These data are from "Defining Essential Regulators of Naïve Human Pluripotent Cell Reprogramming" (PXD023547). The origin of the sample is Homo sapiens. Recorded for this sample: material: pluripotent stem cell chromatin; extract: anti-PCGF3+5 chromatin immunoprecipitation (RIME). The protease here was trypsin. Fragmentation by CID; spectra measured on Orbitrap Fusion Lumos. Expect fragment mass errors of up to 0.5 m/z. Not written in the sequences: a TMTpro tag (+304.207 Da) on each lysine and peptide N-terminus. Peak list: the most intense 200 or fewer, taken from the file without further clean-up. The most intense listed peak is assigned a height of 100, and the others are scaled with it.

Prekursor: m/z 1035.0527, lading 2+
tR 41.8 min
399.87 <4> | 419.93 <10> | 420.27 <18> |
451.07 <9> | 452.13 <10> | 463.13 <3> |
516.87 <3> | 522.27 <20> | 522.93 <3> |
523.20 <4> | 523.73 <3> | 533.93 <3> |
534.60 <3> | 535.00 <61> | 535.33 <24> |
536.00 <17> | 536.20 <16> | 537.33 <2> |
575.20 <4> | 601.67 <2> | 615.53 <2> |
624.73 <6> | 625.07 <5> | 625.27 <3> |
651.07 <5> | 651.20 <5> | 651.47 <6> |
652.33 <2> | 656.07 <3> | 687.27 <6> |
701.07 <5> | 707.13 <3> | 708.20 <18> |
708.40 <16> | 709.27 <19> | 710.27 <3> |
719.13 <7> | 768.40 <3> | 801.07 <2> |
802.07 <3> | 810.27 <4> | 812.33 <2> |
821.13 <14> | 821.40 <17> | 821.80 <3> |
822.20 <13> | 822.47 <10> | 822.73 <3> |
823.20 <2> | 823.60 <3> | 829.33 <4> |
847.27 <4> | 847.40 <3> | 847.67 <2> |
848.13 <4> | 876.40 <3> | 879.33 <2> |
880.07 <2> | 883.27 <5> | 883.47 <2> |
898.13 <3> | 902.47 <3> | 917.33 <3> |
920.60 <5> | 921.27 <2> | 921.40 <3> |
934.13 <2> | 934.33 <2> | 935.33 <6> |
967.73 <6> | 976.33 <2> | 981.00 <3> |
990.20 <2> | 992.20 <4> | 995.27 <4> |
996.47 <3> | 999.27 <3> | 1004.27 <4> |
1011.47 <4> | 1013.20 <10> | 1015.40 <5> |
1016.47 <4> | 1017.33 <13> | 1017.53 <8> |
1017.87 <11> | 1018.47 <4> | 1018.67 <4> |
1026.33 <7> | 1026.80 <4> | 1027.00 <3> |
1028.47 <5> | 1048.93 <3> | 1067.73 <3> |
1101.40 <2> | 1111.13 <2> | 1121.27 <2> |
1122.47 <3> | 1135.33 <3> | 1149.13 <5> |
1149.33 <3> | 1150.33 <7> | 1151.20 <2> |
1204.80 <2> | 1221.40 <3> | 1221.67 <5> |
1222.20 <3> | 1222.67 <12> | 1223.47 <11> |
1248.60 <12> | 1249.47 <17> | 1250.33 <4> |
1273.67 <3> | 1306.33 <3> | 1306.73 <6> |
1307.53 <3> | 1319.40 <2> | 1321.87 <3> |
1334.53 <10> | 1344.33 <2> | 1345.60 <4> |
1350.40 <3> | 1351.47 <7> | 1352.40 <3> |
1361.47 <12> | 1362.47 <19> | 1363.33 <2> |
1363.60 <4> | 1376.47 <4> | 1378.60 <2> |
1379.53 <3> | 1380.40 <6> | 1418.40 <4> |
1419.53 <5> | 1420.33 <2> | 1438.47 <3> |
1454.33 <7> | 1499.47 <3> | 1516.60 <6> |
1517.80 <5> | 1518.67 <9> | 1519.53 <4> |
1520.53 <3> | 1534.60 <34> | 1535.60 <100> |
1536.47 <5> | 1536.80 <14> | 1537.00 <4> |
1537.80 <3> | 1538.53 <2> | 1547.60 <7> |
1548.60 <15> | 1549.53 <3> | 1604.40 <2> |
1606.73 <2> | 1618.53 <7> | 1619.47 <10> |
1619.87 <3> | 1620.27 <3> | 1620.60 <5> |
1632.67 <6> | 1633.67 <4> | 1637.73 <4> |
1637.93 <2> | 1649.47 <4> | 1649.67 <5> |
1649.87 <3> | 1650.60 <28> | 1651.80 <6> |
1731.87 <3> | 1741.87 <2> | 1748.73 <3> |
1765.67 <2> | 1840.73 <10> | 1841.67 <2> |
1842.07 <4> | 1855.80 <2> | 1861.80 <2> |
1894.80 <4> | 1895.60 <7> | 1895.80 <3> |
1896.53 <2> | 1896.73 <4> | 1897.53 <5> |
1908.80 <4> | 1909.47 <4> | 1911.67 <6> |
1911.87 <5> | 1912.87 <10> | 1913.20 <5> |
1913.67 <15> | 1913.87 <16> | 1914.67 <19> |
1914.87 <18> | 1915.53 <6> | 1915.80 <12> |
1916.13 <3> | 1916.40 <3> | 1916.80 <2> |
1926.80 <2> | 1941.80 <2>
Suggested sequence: DDPSQSTNVLGEAK [0.99]
Mass error: -1.2 ppm; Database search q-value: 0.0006; From protein: Immunoglobulin G-binding protein A (spa, P38507); Residues: 131-144; Organism: Staphylococcus aureus; Measured neutral mass: 2068.091 Da; Stretches of unproven order: P3-Q5, T7-N8
Assigned peaks: y1 451.07, y2 522.27, y3 651.20, y4 708.20, y5 821.40, y6 920.60, y9 1222.67, y12 1534.60, y13 1649.87, b1 420.27, b2 535.00, b5 847.27, b6 934.33, b9 1248.60, b10 1361.47, b12 1547.60, b5-H2O 829.33, b6-NH3 917.33, b7-H2O 1017.33